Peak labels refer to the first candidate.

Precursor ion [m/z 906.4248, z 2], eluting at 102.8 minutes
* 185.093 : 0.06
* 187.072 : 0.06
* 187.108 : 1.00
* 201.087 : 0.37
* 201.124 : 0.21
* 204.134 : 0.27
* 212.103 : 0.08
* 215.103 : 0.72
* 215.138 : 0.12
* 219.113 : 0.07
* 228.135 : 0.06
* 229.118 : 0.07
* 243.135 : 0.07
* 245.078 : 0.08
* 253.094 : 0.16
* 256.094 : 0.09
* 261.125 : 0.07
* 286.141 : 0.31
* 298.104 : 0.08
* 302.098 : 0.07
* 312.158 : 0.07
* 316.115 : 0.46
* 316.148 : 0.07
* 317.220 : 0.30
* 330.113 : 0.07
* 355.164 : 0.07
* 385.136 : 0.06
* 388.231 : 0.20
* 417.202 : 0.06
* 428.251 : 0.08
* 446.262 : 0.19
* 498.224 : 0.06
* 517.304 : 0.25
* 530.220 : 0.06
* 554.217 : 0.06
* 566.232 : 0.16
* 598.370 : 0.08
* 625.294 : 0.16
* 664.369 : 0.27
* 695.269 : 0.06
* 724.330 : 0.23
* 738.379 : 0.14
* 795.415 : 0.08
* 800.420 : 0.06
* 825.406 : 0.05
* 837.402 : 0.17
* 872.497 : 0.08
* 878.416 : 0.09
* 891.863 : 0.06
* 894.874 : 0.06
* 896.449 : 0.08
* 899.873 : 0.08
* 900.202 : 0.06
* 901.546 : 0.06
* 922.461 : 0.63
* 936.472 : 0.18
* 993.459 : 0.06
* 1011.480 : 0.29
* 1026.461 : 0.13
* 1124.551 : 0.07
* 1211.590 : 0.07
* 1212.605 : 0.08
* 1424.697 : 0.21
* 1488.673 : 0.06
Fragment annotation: a2 at 187.11, b2 at 215.10, internal AED at 316.12, internal AE at 201.09, b3 at 286.14, y3 at 317.22, y9 at 1011.48, y2 at 204.13, y6 at 664.37, y5 at 517.30, internal SI at 201.12, y4 at 446.26, internal EL-CO at 215.14, internal ED at 245.08, y8 at 896.45, y7 at 795.42, y4-H2O at 428.25, internal AED-H2O at 298.10, internal ID at 229.12, internal FA at 219.11, internal EL at 243.14, y11 at 1211.59, y10 at 1124.55, internal DA at 187.07, internal SIDT at 417.20, y9-H2O at 993.46
Candidate: DVAEDASIDTMFAELGK (high)
Modifications: none
Precursor error: +3.1 ppm
Intensity explained: 58%
Bonds covered: 12 of 16
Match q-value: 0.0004
Observed mass: 1810.835 Da
Order not fixed by the main ion series: D1-V2, E4-A6, G16-K17

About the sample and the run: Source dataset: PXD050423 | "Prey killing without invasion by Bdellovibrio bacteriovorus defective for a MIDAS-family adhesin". The protease here was trypsin. Instrument: Q Exactive; fragmentation: HCD.